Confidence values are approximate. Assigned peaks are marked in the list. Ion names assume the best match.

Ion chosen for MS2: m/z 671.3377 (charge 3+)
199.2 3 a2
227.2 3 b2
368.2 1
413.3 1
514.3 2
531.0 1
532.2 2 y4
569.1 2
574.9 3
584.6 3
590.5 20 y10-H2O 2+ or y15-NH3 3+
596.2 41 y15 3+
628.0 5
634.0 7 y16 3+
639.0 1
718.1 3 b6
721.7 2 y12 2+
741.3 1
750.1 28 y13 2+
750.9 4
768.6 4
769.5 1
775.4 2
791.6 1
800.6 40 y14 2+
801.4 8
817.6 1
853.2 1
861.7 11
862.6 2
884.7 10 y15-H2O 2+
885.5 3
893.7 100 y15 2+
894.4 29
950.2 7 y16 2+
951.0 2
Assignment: ILWTGM[Oxidation]PHGLDKDQTQR
Probability correct: 99%
Competing matches: -
Modified residues: oxidation on M6 | Calculated monoisotopic mass: 2010.9945 Da | Precursor error: -1.6 ppm | Bonds covered: 7 of 16 | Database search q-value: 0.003 | Source protein: Lipoprotein (MXAN_2710, Q1D8U6) | Protein positions: 390-406 | Order not fixed by the main ion series: P7-D13, Q14-R17

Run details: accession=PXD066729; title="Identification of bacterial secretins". The sample: material: cell envelope. The proteins had been digested by trypsin. Mass spectrometer: LTQ Orbitrap Elite. Fragmentation method: CID. MS2 resolution: low (0.5 m/z tolerance).